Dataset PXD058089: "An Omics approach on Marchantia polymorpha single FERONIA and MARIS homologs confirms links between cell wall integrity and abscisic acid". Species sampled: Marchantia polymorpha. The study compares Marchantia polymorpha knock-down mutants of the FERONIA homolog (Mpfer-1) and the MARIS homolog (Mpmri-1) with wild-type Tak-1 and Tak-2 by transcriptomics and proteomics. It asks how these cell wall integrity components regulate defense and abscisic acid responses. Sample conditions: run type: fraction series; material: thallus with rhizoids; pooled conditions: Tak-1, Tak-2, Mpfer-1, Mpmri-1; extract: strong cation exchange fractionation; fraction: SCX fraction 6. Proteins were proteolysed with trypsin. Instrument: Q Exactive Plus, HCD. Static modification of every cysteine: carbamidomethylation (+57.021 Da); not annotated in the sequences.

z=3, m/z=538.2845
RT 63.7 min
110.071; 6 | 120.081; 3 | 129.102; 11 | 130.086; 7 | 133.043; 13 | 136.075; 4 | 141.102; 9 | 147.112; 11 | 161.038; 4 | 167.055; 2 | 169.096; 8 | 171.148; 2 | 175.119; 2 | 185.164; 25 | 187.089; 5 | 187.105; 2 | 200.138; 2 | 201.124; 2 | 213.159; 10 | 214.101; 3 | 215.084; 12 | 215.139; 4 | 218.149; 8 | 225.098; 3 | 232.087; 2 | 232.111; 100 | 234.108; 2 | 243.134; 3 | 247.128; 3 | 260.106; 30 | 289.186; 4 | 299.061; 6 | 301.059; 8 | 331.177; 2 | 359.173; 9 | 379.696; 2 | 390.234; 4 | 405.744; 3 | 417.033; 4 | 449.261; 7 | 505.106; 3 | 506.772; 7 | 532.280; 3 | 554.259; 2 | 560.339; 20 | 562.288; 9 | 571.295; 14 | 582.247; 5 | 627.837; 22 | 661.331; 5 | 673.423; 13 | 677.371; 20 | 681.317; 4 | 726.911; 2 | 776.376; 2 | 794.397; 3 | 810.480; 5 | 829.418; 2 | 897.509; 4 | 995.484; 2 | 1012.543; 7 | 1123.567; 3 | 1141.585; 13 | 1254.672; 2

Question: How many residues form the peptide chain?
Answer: 15 residues in total.

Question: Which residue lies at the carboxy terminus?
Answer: K (lysine).

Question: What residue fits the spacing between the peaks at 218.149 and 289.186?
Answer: The separation is 71.037, consistent with alanine (A) at residue mass 71.037.

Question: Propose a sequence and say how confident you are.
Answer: CVVIEDSHIGLTAAK
Chance of being right: 0.99

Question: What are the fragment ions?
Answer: 110.071 is H immonium, 129.102 is y1-H2O, 130.086 is y1-NH3, 133.043 is a1, 147.112 is y1, 185.164 is internal-VI-CO, 187.105 is y4-NH3(2+), 200.138 is y2-H2O, 201.124 is y2-NH3, 213.159 is internal-VI, 215.139 is internal-LT, 218.149 is y2, 225.098 is internal-SH, 232.111 is a2, 243.134 is internal-IE, 260.106 is b2, 289.186 is y3, 331.177 is a3, 359.173 is b3, 390.234 is y4, 405.744 is y8(2+), 449.261 is y9(2+), 506.772 is y10(2+), 532.280 is precursor-H2O(3+), 560.339 is y6, 562.288 is y11-H2O(2+), 571.295 is y11(2+), 627.837 is y12(2+), 673.423 is y7, 677.371 is y13(2+), 726.911 is y14(2+), 810.480 is y8, 897.509 is y9, 1012.543 is y10, 1123.567 is y11-H2O, 1141.585 is y11, 1254.672 is y12

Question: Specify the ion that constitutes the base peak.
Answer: That's a2 at m/z 232.111, in other words the first 2 residues (CV), charge 1+, minus CO.

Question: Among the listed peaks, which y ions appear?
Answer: y1, y2, y3, y4, y6, y7, y8, y9, y10, y11, y12, y13 and y14.

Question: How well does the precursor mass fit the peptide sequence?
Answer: Calculation gives m/z 538.2836, hence an error of +1.6 ppm.